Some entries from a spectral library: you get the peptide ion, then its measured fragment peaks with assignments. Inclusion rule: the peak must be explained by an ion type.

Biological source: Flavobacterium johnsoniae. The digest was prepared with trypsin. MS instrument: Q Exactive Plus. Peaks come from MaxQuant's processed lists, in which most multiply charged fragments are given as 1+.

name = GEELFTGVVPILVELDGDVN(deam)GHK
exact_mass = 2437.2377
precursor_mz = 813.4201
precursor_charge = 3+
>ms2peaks
183.149/6.5 [int. PI-CO]
187.071/29.2 [b2]
197.128/2.6 [int. VP]
211.144/8.5 [int. PI]
215.139/3.8 [int. EL-CO]
243.134/4.3 [int. EL]
249.123/2.2 [int. FT]
258.145/16.3 [int. TGV]
259.092/2.1 [int. EE]
306.146/2.2 [int. FTG]
310.212/1.8 [int. VPI]
316.113/31.0 [b3]
324.227/11.1 [int. PIL]
341.194/8.9 [y3]
357.212/5.7 [int. TGVV]
401.202/4.3 [a4]
405.213/7.3 [int. FTGV]
423.296/7.0 [int. VPIL]
429.198/8.1 [b4]
456.221/3.1 [y4]
548.271/3.6 [a5]
552.339/5.7 [int. PILVE]
555.289/7.0 [y5]
576.266/2.7 [b5]
665.424/4.3 [int. PILVEL]
670.314/2.0 [y6]
677.313/1.9 [b6]
727.336/20.3 [y7]
815.391/1.9 [b8-H2O]
824.347/5.2 [y8-H2O]
842.363/38.9 [y8]
914.457/2.9 [b9-H2O]
932.475/2.4 [b9]
955.446/23.8 [y9]
1066.478/8.0 [y10-H2O]
1084.490/24.7 [y10]
1124.591/2.3 [b11-H2O]
1142.599/1.8 [b11]
1183.557/25.4 [y11]
1237.684/3.1 [b12-H2O]
1278.637/1.8 [y12-H2O]
1296.641/20.9 [y12]
1409.719/3.9 [y13]
1488.766/10.7 [y14-H2O]
1506.778/100.0 [y14]
1605.847/14.0 [y15]
Estimated confidence: confident